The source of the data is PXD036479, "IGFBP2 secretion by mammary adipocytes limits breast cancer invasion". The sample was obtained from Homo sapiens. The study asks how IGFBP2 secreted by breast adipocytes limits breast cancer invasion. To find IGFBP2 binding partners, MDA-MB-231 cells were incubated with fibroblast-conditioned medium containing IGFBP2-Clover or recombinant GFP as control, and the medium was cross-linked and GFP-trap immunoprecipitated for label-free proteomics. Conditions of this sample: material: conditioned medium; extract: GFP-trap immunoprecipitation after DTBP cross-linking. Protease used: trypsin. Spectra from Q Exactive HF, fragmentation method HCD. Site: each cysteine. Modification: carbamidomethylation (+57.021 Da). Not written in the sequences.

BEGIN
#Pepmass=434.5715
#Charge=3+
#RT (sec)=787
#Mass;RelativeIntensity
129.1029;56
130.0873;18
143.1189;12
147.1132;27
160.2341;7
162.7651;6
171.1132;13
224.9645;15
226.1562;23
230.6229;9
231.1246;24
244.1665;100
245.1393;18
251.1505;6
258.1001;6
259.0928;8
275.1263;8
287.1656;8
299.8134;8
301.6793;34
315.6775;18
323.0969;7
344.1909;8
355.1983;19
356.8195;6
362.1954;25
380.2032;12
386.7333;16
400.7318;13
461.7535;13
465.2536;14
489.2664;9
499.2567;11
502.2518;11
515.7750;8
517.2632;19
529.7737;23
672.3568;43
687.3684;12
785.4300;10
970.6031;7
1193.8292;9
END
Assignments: 129.1029 = y1-H2O+; 130.0873 = y1-NH3+; 143.1189 = LG-CO internal; 147.1132 = y1+; 171.1132 = LG internal; 226.1562 = y2-H2O+; 244.1665 = y2+; 251.1505 = HL internal; 259.0928 = EE internal; 275.1263 = HH internal; 315.6775 = b6++; 344.1909 = b7++; 355.1983 = y3-H2O+; 362.1954 = b4-H2O+; 380.2032 = b4+; 400.7318 = b8++; 461.7535 = y8++; 465.2536 = b9++; 489.2664 = a5+; 499.2567 = b5-H2O+; 502.2518 = y4+; 517.2632 = b5+; 529.7737 = b10++; 672.3568 = y6+; 687.3684 = b7+
Assignment: GGKHHLGLEEPK
Confidence: confident, 99%
Precursor mass error: +3.0 ppm
Matched intensity: 73%
Bond coverage: 8 of 11
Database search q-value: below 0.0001
Source protein: Insulin-like growth factor-binding protein 2 (IGFBP2, P18065)
Residues: 205-216
Protein's organism: Homo sapiens